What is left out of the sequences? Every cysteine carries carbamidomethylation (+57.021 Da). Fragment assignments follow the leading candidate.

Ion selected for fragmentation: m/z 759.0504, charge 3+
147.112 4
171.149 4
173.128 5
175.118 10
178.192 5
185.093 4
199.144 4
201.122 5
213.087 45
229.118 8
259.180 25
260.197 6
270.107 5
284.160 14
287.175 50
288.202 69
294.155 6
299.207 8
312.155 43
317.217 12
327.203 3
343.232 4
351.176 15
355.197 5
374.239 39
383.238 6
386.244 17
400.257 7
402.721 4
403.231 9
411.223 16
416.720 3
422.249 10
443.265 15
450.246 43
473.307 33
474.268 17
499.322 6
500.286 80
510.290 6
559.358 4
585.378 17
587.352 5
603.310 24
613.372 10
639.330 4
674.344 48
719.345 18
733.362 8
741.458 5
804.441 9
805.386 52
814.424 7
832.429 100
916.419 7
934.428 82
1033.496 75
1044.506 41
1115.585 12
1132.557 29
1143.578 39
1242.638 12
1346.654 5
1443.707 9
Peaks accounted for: 175.118 y1, 288.202 y2, 403.231 y3, 474.268 y4, 603.310 y5, 674.344 y6, 805.386 y7, 934.428 y8, 1033.496 y9, 1132.557 y10, 1346.654 y12, 1443.707 y13, 294.155 b3, 351.176 b4, 450.246 b5, 719.345 b8, 832.429 b9, 416.720 b9(2+), 1044.506 b11, 1143.578 b12, 1242.638 b13, 916.419 y8-18, 814.424 b9-18, 422.249 a5, 1115.585 a12, 171.149 int. VV-28, 185.093 int. PD-28, 199.144 int. VV, 201.122 int. VE-28, 213.087 int. PD, 229.118 int. VE, 270.107 int. PDG, 312.155 int. VPD, 411.223 int. PDVV, 510.290 int. PDVVV, 639.330 int. PDVVVE
Hits:
- VGHGVPDGIPDVVVEMAEADLR (confident)
Modifications: none; Chemical formula: C98H159N27O33S; Calculated monoisotopic mass: 2274.1314 Da; Bond coverage: 17 of 21; Measured neutral mass: 2274.129 Da; Order not fixed by the main ion series: V1-H3, P6-G8

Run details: Sample details: material: cells. Peptides were produced with trypsin as the protease. Acquisition instrument: Orbitrap Fusion Lumos.